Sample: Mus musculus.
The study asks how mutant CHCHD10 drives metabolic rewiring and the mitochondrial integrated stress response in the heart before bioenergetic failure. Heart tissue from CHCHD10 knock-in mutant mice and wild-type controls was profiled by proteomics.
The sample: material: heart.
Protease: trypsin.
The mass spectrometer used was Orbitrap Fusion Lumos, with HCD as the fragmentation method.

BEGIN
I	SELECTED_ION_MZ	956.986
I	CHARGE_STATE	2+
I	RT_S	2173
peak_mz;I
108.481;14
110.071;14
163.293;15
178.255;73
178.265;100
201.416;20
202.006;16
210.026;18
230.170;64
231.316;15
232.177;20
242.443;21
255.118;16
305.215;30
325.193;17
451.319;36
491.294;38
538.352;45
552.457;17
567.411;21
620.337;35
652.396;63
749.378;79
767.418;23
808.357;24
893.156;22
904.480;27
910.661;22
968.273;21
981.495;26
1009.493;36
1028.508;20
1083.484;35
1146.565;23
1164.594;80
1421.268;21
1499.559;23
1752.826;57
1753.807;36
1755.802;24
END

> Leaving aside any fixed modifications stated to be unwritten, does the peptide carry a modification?
Yes, the following: a TMTpro tag on the N-terminus and a TMTpro tag on K11.

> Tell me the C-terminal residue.
Lysine (K).

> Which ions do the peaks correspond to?
y1 +K[TMTpro] 451.319, y2 +S 538.352, y4 +GG 652.396, y5 +D 767.418, y6 +H 904.480, y8 +PY 1164.594, b1 +[TMTpro]-W 491.294, b2 +E 620.337, b3 +E 749.378, b5 +PY 1009.493, a5 981.495, imm(H) 110.071, cleaved tag 305.215

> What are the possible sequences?
[TMTpro]-WEEPYHDGGSK[TMTpro]
Estimated confidence: very strong, 99%
Next best: none in contention

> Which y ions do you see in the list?
y1, y2, y4, y5, y6 and y8.

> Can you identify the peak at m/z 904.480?
The ion observed at m/z 904.480 is y6. It represents the last 6 residues (HDGGSK), charge 1+.

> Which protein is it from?
Titin (Ttn, A2ASS6), residues 30650 to 30660.

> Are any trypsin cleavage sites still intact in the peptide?
Missed cleavages: none.